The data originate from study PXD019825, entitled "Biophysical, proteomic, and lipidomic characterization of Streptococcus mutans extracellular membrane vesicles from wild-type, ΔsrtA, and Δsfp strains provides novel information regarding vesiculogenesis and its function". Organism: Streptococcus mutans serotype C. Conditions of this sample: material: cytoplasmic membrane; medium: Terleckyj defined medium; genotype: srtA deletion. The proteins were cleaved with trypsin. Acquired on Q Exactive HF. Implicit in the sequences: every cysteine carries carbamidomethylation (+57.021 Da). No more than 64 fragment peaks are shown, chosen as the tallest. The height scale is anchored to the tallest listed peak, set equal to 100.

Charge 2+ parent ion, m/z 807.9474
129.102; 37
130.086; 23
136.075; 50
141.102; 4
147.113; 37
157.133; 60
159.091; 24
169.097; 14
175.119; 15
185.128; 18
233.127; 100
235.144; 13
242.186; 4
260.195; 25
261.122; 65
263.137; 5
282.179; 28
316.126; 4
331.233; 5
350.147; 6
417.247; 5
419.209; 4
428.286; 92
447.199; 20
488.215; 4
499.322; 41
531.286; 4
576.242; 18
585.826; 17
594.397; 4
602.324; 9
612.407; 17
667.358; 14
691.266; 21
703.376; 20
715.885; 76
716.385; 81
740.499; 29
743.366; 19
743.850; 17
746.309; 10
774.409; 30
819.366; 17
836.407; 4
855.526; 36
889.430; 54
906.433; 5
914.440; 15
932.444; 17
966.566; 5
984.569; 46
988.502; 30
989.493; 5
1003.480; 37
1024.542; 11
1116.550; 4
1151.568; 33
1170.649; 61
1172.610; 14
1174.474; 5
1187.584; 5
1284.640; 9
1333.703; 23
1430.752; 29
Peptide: ALPYWEDKIAPALK (confidence 0.99)
PTMs: none; Chemical formula: C78H119N17O20; Calculated mass: 1613.8817 Da; Explained intensity: 77%; Backbone bonds with an ion: 12 of 13; Residues the ladder does not order: A1-L2
Assigned peaks: 129.102 y1-18 | 130.086 y1-17 | 136.075 imm. Y | 141.102 internal AP-28 | 147.113 y1 | 157.133 a2 | 159.091 imm. W | 169.097 internal AP | 185.128 b2 | 233.127 internal PY-28 | 242.186 y2-18 | 260.195 y2 | 261.122 internal PY | 282.179 b3 | 316.126 internal WE | 331.233 y3 | 350.147 internal YW | 428.286 y4 | 447.199 internal PYW | 499.322 y5 | 576.242 internal PYWE | 585.826 y10^2+ | 612.407 y6 | 667.358 y11^2+ | 691.266 internal PYWED | 715.885 y12^2+ | 716.385 y12^2+ M+1 | 740.499 y7 | 819.366 internal PYWEDK | 855.526 y8 | 966.566 y9-18 | 984.569 y9 | 1003.480 b8 | 1170.649 y10 | 1284.640 b11 | 1333.703 y11 | 1430.752 y12